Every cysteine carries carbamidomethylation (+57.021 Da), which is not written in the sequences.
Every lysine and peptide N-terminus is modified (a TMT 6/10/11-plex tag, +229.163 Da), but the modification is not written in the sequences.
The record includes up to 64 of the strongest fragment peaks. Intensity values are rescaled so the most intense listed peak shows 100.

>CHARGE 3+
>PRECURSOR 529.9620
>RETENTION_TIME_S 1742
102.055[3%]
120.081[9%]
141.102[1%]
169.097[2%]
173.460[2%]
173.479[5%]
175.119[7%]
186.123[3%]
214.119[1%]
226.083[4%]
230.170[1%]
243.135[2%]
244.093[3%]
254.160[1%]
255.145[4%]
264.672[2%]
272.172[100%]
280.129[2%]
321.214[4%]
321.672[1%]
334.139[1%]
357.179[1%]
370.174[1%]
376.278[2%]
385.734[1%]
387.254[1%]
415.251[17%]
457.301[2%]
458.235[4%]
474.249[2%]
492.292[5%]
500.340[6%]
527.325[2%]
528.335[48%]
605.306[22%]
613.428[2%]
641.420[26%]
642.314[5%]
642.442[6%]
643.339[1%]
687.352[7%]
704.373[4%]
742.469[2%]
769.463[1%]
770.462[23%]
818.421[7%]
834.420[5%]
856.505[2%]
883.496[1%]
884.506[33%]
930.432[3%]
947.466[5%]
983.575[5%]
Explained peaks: 175.119: y1+ +R, 272.172: y2+ +P, 458.235: y4+ +AD, 605.306: y5+ +F, 704.373: y6+ +V, 818.421: y7+ +N, 947.466: y8+ +E, 415.251: b2+ +GQ, 528.335: b3+ +L, 641.420: b4+ +L, 770.462: b5+ +E, 884.506: b6+ +N, 983.575: b7+ +V, 254.160: y2-H2O+, 255.145: y2-NH3+, 370.174: y3-NH3+, 687.352: y6-NH3+, 930.432: y8-NH3+, 387.254: a2+, 500.340: a3+, 613.428: a4+, 742.469: a5+, 856.505: a6+, 186.123: int. NV-CO, 214.119: int. NV, 226.083: int. EN-H2O, 243.135: int. LE, 244.093: int. EN, 334.139: int. FAD, 357.179: int. LEN, 102.055: immonium E, 120.081: immonium F, 230.170: intact tag
ID: GQLLENVFADPR (99%)
PTMs: only the fixed ones | Elemental formula: C68[13C]4H115N18[15N]O21 | Calculated mass: 1586.8619 Da | Protein's organism: Chlamydomonas reinhardtii | Measured neutral mass: 1586.864 Da

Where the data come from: Sample organism: Chlamydomonas reinhardtii. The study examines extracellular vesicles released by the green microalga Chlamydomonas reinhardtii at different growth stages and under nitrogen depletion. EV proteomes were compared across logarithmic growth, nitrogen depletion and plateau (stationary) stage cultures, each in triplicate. Sample conditions: material: extracellular vesicles from culture medium. The protein sample was treated with trypsin for digestion. Which instrument and fragmentation? Orbitrap Fusion and HCD.